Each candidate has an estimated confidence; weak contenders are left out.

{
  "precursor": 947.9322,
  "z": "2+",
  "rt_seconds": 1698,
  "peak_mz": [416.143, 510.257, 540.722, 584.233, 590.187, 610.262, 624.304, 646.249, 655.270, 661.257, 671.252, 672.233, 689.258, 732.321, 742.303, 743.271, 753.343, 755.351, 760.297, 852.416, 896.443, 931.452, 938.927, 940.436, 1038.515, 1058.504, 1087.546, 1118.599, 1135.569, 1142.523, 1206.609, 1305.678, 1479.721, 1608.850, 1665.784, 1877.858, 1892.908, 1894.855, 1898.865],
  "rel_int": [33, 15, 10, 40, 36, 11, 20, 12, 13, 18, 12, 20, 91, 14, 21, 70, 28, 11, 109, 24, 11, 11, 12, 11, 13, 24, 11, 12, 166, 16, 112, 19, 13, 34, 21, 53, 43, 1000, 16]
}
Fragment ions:
416.143 → b4
510.257 → y4
590.187 → b5
624.304 → y5
671.252 → b6-H2O
672.233 → b6-NH3
689.258 → b6
743.271 → b7-NH3
753.343 → y6
760.297 → b7
852.416 → y7
938.927 → parent-H2O++
1038.515 → y9
1135.569 → y10
1142.523 → b11
1206.609 → y11
1305.678 → y12
1479.721 → y13
1665.784 → y15
1894.855 → parent
Best candidate: NDGEC[+71.0371]VAPSVVENFESK [0.90]
Theoretical neutral mass: 1893.8415 Da | Matched intensity: 83% | Bonds covered: 10 of 16 | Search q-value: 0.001 | Neutral mass: 1893.850 Da | Residues whose order the peaks leave open: N1-D2, G3-E4, S9-V10, F14-K17

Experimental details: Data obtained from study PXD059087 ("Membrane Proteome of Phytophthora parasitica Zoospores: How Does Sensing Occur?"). The sample was prepared from Phytophthora nicotianae. Recorded for this sample: material: zoospore flagella membrane fraction; time: zoospore stage; medium: V8 liquid medium, then 2% water agar for 7 days, zoospores released in water; extract: membrane-enriched (Mem-PER), SDS-PAGE gel band in-gel tryptic digest. The proteins were cleaved with trypsin. The mass spectrometer was timsTOF Pro.